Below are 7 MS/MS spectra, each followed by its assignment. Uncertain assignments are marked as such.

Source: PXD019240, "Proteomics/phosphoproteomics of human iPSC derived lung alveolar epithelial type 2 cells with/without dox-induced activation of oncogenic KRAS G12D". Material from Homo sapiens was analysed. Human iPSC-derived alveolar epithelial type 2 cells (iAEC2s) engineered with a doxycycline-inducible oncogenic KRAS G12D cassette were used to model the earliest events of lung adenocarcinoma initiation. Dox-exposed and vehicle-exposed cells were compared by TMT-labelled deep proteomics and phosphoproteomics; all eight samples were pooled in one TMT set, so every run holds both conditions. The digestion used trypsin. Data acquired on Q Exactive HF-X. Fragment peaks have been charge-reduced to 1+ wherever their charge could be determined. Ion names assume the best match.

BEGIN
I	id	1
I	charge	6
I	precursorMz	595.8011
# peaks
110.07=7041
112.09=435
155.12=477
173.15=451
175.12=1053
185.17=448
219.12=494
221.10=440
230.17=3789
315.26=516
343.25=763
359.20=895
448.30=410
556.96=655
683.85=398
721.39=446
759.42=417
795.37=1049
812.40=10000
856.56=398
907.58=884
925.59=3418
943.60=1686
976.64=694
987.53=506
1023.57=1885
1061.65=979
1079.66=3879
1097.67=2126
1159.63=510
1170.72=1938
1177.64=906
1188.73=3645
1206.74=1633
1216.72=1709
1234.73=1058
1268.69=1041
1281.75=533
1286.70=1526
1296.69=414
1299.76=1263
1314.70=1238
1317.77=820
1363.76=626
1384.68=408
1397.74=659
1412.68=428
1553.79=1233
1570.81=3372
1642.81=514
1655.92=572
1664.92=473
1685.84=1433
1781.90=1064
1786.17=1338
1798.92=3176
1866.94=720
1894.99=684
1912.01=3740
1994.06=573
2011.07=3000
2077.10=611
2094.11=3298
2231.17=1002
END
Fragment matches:
- y6, 812.40
- immonium H, 110.07
- intact tag, 230.17
- y14, 1912.01
- y11, 1570.81
- y16-CH4SO, 2094.11
- y13, 1798.92
- y15, 2011.07
- b5-H3PO4, 1023.57
- y12, 1685.84
- b8-H3PO4, 1314.70
- y11-NH3, 1553.79
- y13-NH3, 1781.90
- y1, 175.12
- y6-NH3, 795.37
- y17-CH4SO, 2231.17
- b7-H3PO4, 1177.64
- y3, 359.20
- b1, 343.25
- b12-H2O, 1866.94
- y14-NH3, 1894.99
- y15-NH3, 1994.06
- a1, 315.26
- immonium R-NH3, 112.09
- b8, 1412.68
- a8, 1384.68
- b4-H3PO4, 856.56
Hits:
  (tmt)-IS(ph)SK(tmt)S(ph)PGHM(ox)VILDQTK(tmt)GDHC(cam)RPSR, probability 0.55
  (tmt)-ISS(ph)K(tmt)S(ph)PGHM(ox)VILDQTK(tmt)GDHC(cam)RPSR, probability 0.35
  (tmt)-IS(ph)S(ph)K(tmt)SPGHM(ox)VILDQTK(tmt)GDHC(cam)RPSR, probability 0.10
Protein match: SAFB-like transcription modulator (SLTM, Q9NWH9); Protein positions: 549-572; Species: Homo sapiens; Measured neutral mass: 3568.763 Da

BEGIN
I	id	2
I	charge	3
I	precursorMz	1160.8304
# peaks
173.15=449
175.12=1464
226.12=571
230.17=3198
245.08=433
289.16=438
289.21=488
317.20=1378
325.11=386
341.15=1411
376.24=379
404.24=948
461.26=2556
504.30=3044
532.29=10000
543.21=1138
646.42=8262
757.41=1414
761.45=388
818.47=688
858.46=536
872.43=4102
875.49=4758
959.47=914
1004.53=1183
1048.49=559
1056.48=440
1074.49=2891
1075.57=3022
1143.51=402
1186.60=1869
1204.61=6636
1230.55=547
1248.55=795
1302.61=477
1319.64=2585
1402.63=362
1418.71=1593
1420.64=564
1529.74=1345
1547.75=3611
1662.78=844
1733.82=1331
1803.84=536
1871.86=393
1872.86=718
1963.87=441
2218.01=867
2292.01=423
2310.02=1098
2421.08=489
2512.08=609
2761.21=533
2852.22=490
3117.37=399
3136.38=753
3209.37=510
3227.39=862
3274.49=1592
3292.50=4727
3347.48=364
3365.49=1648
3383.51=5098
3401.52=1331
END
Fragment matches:
- b4, 532.29
- y3, 646.42
- y9, 1204.61
- y6, 875.49
- b7, 872.43
- y12, 1547.75
- intact tag, 230.17
- a4, 504.30
- y8, 1075.57
- b9, 1074.49
- y10, 1319.64
- b3, 461.26
- y9-H2O, 1186.60
- y11, 1418.71
- y1, 175.12
- b6, 757.41
- int(PQD), 341.15
- b1, 317.20
- y12-H2O, 1529.74
- y14, 1733.82
- y7, 1004.53
- int(PQDSD), 543.21
- b2, 404.24
- b8, 959.47
- y13, 1662.78
- b11, 1248.55
- y5, 818.47
- int(PQ), 226.12
- b13, 1420.64
- b11-H2O, 1230.55
- y6-NH3, 858.46
- a1, 289.21
- y10-NH3, 1302.61
- b9-H2O, 1056.48
- y2, 289.16
- int(DE), 245.08
- b10-H2O, 1143.51
- y4, 761.45
- a2, 376.24
- b13-H2O, 1402.63
Hits:
  (tmt)-SSGAPQDSDSSATC(cam)S(ph)ADEVDEAEGGDK(tmt)NR, probability 0.80
  (tmt)-SSGAPQDSDSSAT(ph)C(cam)SADEVDEAEGGDK(tmt)NR, probability 0.15
Protein match: Nuclear receptor corepressor 2 (NCOR2, Q9Y618); Protein positions: 908-936; Species: Homo sapiens; Measured neutral mass: 3479.469 Da

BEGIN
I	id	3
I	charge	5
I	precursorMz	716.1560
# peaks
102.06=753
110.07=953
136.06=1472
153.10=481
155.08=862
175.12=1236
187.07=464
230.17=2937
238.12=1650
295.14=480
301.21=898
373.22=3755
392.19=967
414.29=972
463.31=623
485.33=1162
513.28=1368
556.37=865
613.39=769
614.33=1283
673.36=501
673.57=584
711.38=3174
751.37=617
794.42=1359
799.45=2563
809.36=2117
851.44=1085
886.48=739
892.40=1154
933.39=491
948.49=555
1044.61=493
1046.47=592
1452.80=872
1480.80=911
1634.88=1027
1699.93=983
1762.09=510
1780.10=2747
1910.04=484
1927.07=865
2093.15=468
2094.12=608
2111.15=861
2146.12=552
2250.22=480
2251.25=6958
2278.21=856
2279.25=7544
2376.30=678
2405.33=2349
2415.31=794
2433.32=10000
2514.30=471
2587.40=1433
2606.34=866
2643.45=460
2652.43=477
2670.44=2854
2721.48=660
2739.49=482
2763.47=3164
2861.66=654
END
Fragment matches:
- b21, 2433.32
- b19, 2279.25
- a19, 2251.25
- y3, 373.22
- y7-H3PO4, 711.38
- intact tag, 230.17
- b24-H3PO4, 2670.44
- b7, 799.45
- a21, 2405.33
- y7, 809.36
- b23, 2587.40
- y5-H3PO4, 513.28
- y6-H3PO4, 614.33
- y1, 175.12
- b3, 485.33
- y8-H3PO4, 892.40
- b13, 1699.93
- b2, 414.29
- b1, 301.21
- b4, 556.37
- b15, 1927.07
- int(PG), 155.08
- b17, 2111.15
- b21-H2O, 2415.31
- b5, 613.39
- immonium E, 102.06
- b8, 886.48
- b20, 2376.30
- b17-NH3, 2094.12
- y10-H3PO4, 1046.47
- b15-NH3, 1910.04
- b17-H2O, 2093.15
- int(AD), 187.07
Hits:
  (tmt)-ALAAGADSPK(tmt)TEEARPSPAPGPGT(ph)PTGT(ph)PTR, probability 0.98
Theoretical neutral mass: 3575.7428 Da; Protein match: TBC1 domain family member 10B (TBC1D10B, Q4KMP7); Protein positions: 125-155; Species: Homo sapiens; Measured neutral mass: 3575.744 Da

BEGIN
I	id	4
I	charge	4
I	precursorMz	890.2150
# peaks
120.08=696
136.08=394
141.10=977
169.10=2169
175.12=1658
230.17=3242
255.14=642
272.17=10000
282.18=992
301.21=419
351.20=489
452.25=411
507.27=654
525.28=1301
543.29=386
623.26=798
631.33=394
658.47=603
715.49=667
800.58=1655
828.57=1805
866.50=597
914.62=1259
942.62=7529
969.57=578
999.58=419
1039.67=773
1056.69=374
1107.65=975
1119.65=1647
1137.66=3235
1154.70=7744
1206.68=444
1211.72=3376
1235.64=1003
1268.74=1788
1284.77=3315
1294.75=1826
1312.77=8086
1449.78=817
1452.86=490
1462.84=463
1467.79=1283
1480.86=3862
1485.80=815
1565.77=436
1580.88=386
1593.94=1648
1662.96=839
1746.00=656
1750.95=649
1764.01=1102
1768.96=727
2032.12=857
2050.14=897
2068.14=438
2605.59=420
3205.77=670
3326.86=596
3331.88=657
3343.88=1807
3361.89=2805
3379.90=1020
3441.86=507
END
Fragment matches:
- y2, 272.17
- b9, 1312.77
- b7, 1154.70
- b5, 942.62
- b11, 1480.86
- b8, 1211.72
- a9, 1284.77
- intact tag, 230.17
- b7-NH3, 1137.66
- int(PA), 169.10
- b9-H2O, 1294.75
- b4, 828.57
- y1, 175.12
- a4, 800.58
- b12, 1593.94
- y5-H3PO4, 525.28
- a5, 914.62
- b14-H3PO4, 1764.01
- y9, 1235.64
- int(PAL), 282.18
- int(PA-CO), 141.10
- b13-H3PO4, 1662.96
- y13-H3PO4, 1485.80
- y5, 623.26
- b6, 1039.67
- immonium F, 120.08
- b3, 715.49
- b2, 658.47
- y7-H3PO4, 969.57
- a11, 1452.86
- b11-H2O, 1462.84
- y13-H2O, 1565.77
- b1, 301.21
Hits:
  (tmt)-AK(tmt)GLNPDGTPALS(ph)TLGGFSPASK(tmt)PSS(ph)PR, probability 0.40
  (tmt)-AK(tmt)GLNPDGTPALSTLGGFS(ph)PASK(tmt)PSS(ph)PR, probability 0.35
  (tmt)-AK(tmt)GLNPDGTPALST(ph)LGGFSPASK(tmt)PSS(ph)PR, probability 0.15
Protein match: Cyclin-L1 (CCNL1, Q9UK58); Protein positions: 317-344; Species: Homo sapiens; Measured neutral mass: 3556.831 Da

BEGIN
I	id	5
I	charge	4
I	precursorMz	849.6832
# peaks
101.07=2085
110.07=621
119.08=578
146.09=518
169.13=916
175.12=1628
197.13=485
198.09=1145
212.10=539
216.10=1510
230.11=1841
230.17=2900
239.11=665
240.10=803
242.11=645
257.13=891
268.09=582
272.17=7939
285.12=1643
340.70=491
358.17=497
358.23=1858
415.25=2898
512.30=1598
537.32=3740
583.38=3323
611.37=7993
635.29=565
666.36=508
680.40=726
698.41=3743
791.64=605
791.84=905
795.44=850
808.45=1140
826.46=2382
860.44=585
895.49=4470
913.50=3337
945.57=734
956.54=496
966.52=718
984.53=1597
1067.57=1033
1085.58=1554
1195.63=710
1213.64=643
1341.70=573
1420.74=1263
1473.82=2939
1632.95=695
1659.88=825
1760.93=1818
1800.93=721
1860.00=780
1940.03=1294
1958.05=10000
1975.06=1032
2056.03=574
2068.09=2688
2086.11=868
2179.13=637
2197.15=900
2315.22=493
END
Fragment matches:
- b4, 611.37
- y2, 272.17
- b7-H2O, 895.49
- b5, 698.41
- y5-H3PO4, 537.32
- b7, 913.50
- a4, 583.38
- y11-H3PO4, 1473.82
- intact tag, 230.17
- b2, 415.25
- b6, 826.46
- immonium Q, 101.07
- b1, 358.23
- int(TQ), 230.11
- y14-H3PO4, 1760.93
- y1, 175.12
- b3, 512.30
- b8, 984.53
- b9, 1085.58
- int(SQ), 216.10
- b12-H2O, 1420.74
- int(SQ-H2O), 198.09
- b6-H2O, 808.45
- b9-H2O, 1067.57
- int(PV-CO), 169.13
- int(QQ), 257.13
- y13-H3PO4, 1659.88
- y15-H3PO4, 1860.00
- b5-H2O, 680.40
- b8-H2O, 966.52
- b10-H2O, 1195.63
- b10, 1213.64
- immonium H, 110.07
- y8-H3PO4, 860.44
- b11, 1341.70
- y5, 635.29
- int(TQ-H2O), 212.10
- y6-H3PO4, 666.36
- int(TQQ), 358.17
- a8, 956.54
- int(PV), 197.13
Hits:
  (tmt)-QGPVSQSATQQPVTADK(tmt)QQGHEPVS(ph)PR, probability 0.99
Theoretical neutral mass: 3394.7036 Da; Protein match: WW domain-containing adapter protein with coiled-coil (WAC, Q9BTA9); Protein positions: 487-513; Species: Homo sapiens; Measured neutral mass: 3394.704 Da

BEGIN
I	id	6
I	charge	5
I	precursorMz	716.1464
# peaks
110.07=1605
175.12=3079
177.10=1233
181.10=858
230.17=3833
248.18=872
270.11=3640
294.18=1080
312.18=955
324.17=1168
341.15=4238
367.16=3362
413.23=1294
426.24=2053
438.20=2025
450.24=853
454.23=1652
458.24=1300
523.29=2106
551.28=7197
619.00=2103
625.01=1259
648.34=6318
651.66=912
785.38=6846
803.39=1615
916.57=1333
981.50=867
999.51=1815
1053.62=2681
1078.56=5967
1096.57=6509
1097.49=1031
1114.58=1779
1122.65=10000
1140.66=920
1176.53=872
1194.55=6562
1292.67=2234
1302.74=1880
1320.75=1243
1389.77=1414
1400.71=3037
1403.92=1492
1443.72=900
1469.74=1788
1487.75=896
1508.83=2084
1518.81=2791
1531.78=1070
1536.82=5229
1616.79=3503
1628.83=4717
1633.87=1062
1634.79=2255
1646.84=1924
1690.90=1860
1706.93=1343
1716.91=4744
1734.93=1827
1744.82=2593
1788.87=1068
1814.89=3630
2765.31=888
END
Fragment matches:
- b6-H3PO4, 1122.65
- int(PPGDAL), 551.28
- y10, 1194.55
- y10-H3PO4, 1096.57
- b10-H3PO4, 1536.82
- int(PGDA), 341.15
- intact tag, 230.17
- int(PGD), 270.11
- b12-H2O, 1814.89
- b10-H2O, 1616.79
- int(PPGD), 367.16
- y1, 175.12
- b8-H2O, 1400.71
- b5, 1053.62
- y16, 1744.82
- b10, 1634.79
- int(PPGDA), 438.20
- y16-H3PO4, 1646.84
- b12-H3PO4, 1734.93
- y9-H3PO4, 999.51
- int(PGDAL), 454.23
- y7-H3PO4, 803.39
- immonium H, 110.07
- b4, 916.57
- y3, 413.23
- b8-H3PO4, 1320.75
- y5^2, 324.17
- int(PPV), 294.18
- precursor^2, 1788.87
- b11-H3PO4, 1633.87
- y9, 1097.49
- y2, 312.18
- b9-H2O, 1487.75
- y10-H2O, 1176.53
- int(PTPPG), 450.24
Hits:
  (tmt)-NSQK(tmt)HS(ph)PTSEPTPPGDALPPVSS(ph)PHTHR, probability 0.60
  (tmt)-NSQK(tmt)HSPT(ph)SEPTPPGDALPPVSS(ph)PHTHR, probability 0.15
  (tmt)-NSQK(tmt)HS(ph)PTSEPTPPGDALPPVS(ph)SPHTHR, probability 0.10
Protein match: Epidermal growth factor receptor kinase substrate 8-like protein 2 (EPS8L2, Q9H6S3); Protein positions: 458-485; Species: Homo sapiens; Measured neutral mass: 3575.696 Da

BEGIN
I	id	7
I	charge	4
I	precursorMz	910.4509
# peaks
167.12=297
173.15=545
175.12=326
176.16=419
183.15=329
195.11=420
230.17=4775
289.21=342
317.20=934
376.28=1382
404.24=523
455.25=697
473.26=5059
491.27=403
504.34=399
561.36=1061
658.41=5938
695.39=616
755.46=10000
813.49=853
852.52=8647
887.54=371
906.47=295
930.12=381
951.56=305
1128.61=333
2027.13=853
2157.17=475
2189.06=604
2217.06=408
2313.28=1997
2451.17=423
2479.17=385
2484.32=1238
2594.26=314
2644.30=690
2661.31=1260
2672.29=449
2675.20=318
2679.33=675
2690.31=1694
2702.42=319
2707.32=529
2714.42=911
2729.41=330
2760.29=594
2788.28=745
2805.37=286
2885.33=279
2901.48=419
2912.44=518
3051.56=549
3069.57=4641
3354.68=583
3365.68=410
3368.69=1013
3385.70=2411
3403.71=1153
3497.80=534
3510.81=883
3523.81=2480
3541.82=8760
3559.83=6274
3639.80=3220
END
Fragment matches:
- y5, 755.46
- y6, 852.52
- y4, 658.41
- b3-H3PO4, 473.26
- intact tag, 230.17
- y1, 376.28
- y22, 2484.32
- y3, 561.36
- b1, 317.20
- y24, 2714.42
- y18, 2027.13
- y28-NH3, 3051.56
- b2, 404.24
- int(PP), 195.11
- y2, 504.34
- b23-H3PO4, 2479.17
- a1, 289.21
- int(PP-CO), 167.12
Hits:
  (tmt)-SSS(ph)PAGETEGDREPQARPGEGTAPLPPPGQK(tmt), probability 0.65
  (tmt)-SSSPAGET(ph)EGDREPQARPGEGTAPLPPPGQK(tmt), probability 0.25
Protein match: Death-inducer obliterator 1 (DIDO1, Q9BTC0); Protein positions: 1712-1742; Species: Homo sapiens; Measured neutral mass: 3637.774 Da